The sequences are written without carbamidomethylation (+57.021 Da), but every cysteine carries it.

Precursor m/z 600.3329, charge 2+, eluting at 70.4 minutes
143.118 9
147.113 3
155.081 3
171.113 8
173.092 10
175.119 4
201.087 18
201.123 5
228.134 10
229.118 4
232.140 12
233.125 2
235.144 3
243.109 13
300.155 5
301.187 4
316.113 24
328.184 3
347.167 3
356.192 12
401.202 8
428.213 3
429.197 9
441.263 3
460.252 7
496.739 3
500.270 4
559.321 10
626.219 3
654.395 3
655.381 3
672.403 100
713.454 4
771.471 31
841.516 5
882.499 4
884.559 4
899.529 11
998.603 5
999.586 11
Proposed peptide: AEVQ[Deamidated]VLVLDGR
ID confidence: 0.50
Other possibilities: AEVQVLVLDGR selected as M+1 (0.50)
Precursor neutral mass: 1198.651 Da
Assignments (best match):
173.092: a2+
175.119: y1+
201.087: b2+
201.123: int. EV-CO
229.118: int. EV
232.140: y2+
300.155: b3+
328.184: int. VQ[Deamidated]V
347.167: y3+
401.202: a4+
429.197: b4+
460.252: y4+
559.321: y5+
654.395: y6-H2O+
655.381: y6-NH3+
672.403: y6+
771.471: y7+
882.499: y8-H2O+
999.586: y9+

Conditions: Taxonomy: Homo sapiens. Conditions of this sample: strain: NB4; material: cells; medium: RPMI-1640; method: label-free nanoLC-MS/MS, Q Exactive, Top10 HCD. enzyme=trypsin. Fragmented by HCD.